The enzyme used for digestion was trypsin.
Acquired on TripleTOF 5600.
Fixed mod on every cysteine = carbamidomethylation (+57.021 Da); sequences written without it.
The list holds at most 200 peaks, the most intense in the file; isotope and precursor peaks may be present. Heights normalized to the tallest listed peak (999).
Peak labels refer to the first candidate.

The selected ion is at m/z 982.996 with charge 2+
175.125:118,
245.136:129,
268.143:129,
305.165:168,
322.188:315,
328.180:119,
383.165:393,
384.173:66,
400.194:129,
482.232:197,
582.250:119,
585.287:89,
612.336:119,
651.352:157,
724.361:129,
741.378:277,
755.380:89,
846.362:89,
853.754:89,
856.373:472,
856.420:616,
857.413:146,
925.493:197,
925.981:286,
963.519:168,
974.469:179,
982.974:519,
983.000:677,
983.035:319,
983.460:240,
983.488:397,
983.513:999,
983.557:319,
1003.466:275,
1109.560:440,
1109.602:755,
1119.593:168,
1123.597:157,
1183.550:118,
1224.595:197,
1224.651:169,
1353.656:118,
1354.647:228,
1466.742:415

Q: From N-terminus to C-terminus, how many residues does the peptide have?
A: It has 16 residues.

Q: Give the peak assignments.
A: 322.19 (y2), 651.35 (y5), 1109.60 (y9), 1353.66 (y11), 1466.74 (y12), 925.49 (y15(2+)), 400.19 (b3), 612.34 (b5), 741.38 (b6), 856.42 (b7), 1003.47 (b8), 305.17 (y2-NH3), 383.17 (b3-NH3), 482.23 (b4-NH3), 724.36 (b6-NH3), 1183.55 (b10-H2O), 983.00 (prec(2+))

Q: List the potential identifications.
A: DRQVLEDFPTISLEFR (99%)

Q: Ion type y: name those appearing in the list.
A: y2, y5, y9, y11, y12 and y15.

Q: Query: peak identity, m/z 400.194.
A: m/z 400.194 represents b3, namely the first 3 residues (DRQ), charge 1+.